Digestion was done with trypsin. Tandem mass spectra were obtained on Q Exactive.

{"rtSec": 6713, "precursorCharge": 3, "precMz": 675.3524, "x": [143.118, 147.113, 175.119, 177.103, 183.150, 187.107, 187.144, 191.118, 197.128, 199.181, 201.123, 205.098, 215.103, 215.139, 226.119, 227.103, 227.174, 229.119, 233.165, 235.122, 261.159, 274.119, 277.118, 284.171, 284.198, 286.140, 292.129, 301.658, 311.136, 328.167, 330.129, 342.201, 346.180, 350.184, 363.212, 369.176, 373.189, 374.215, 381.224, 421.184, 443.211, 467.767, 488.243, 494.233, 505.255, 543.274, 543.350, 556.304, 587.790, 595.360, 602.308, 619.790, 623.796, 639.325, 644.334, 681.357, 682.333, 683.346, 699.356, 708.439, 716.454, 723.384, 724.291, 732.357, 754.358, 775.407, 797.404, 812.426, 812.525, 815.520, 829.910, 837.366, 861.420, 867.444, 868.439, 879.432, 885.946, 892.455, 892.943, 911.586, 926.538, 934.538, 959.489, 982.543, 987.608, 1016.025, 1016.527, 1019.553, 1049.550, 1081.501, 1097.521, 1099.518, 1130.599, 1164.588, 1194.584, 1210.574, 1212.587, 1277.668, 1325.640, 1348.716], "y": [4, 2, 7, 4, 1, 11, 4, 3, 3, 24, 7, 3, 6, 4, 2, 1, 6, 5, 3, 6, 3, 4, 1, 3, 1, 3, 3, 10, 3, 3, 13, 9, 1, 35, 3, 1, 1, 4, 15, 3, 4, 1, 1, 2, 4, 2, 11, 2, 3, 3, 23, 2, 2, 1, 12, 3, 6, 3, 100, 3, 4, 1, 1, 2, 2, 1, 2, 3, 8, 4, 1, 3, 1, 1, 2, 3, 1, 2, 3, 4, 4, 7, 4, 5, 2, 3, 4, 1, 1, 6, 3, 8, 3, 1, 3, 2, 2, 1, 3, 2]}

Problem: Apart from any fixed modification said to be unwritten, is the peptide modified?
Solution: The answer is no.

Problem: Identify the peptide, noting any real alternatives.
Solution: LTMLSGEFYGLIPPMAQR (probable, 90%)

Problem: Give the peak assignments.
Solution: 175.119 y_1; 187.144 a_2; 197.128 b_2-H2O; 201.123 internal-LS; 215.139 b_2; 277.118 internal-EF; 284.198 internal-GLI; 301.658 y_5++; 328.167 b_3-H2O; 346.180 b_3; 350.184 y_6++; 374.215 y_3; 505.255 y_4; 602.308 y_5; 682.333 y_6-NH3; 699.356 y_6; 732.357 b_7; 861.420 b_8-H2O; 879.432 b_8; 982.543 y_9; 1081.501 b_10-H2O; 1099.518 b_10; 1194.584 b_11-H2O; 1212.587 b_11
Looks chimeric with: LIDVDILFLGDHAIDDPELTLPHK, 4+, precursor 675.61. Ions: 147.113 y_1; 227.174 b_2; 284.171 y_2; 342.201 b_3; 381.224 y_3; 595.360 y_5; 708.439 y_6; 934.538 y_8; 1164.588 y_10; 1277.668 y_11; 1348.716 y_12